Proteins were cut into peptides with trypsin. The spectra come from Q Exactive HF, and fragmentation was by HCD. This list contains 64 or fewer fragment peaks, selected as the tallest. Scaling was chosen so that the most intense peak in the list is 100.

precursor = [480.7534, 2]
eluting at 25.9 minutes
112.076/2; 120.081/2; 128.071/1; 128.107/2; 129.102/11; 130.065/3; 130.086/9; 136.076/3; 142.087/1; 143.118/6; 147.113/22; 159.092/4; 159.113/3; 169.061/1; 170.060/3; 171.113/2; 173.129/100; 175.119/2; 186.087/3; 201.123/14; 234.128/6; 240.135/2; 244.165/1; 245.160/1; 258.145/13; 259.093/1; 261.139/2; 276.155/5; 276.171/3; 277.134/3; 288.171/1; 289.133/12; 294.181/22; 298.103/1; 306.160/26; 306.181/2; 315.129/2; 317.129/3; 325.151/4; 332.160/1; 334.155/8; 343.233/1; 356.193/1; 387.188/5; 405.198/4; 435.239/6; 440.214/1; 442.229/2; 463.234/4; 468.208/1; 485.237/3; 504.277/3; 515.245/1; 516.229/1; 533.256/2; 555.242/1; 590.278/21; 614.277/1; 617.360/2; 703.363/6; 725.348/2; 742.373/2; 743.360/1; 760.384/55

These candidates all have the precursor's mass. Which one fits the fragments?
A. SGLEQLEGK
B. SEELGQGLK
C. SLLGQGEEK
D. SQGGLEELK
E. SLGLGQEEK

Best fit: E
A count of matched b and y ions gives 5 for A, 2 for B, 6 for C, 1 for D and 9 for E.

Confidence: high
Peak identities: y(1) +K (147.113) | y(2) +E (276.155) | y(3) +E (405.198) | y(4) +Q (533.256) | y(5) +G (590.278) | y(6) +L (703.363) | y(7) +G (760.384) | b(2) +SL (201.123) | b(3) +G (258.145) | y(1)-H2O (129.102) | y(1)-NH3 (130.086) | y(3)-H2O (387.188) | y(4)-H2O (515.245) | y(4)-NH3 (516.229) | y(7)-H2O (742.373) | y(7)-NH3 (743.360) | b(3)-H2O (240.135) | a(2) (173.129) | int(LG-CO) (143.118) | int(LG) (171.113) | int(GQ) (186.087) | int(EE) (259.093) | int(GQE) (315.129) | int(GLGQ) (356.193)